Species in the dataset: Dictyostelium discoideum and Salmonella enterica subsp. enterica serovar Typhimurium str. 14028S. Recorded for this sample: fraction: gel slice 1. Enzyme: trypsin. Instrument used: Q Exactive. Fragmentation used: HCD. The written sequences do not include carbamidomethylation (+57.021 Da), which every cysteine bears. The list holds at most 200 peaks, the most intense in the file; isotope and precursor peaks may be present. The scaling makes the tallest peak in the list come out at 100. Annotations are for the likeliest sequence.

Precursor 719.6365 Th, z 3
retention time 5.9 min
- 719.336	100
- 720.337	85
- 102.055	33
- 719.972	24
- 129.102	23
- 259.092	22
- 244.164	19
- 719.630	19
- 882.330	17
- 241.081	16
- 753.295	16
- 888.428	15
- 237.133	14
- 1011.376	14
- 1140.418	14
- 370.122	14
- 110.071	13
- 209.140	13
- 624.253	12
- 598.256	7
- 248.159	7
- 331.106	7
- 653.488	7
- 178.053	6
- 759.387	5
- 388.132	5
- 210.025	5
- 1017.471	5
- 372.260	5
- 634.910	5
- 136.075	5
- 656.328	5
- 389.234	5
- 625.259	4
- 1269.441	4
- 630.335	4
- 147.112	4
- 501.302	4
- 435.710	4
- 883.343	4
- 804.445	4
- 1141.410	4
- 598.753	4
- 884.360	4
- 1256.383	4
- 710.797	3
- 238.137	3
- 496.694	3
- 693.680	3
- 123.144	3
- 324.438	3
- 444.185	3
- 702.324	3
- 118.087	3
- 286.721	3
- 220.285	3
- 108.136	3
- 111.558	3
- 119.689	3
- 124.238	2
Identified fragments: y1 +K (147.112); y2 +P (244.164); y3 +K (372.260); y4 +E (501.302); y5 +E (630.335); y6 +E (759.387); y7 +E (888.428); y8 +E (1017.471); b2 +HV (237.133); b5 +EEE (624.253); b6 +E (753.295); b7 +E (882.330); b8 +E (1011.376); b9 +E (1140.418); y1-H2O (129.102); y7-H2O++ (435.710); a2 (209.140); precursor+++ (719.630); internal-EE-H2O (241.081); internal-EE (259.092); internal-EEE-H2O (370.122); internal-EEE (388.132); imm E (102.055); imm H (110.071); b2 iso1 (238.137); b5 iso1 (625.259)
Candidate: HVEEEEEEEEEEEEKPK
Match confidence: 99%
Close rivals: none found
Modified residues: none | Formula: C88H133N21O42 | Calculated mass: 2155.8917 Da | Matched intensity: 49% | From protein: ABC transporter F family member 4 (abcF4, Q8T6B4) | Position in protein: 468-484 | Species: Dictyostelium discoideum | Precursor neutral mass: 2155.888 Da | Residues whose order the peaks leave open: H1-V2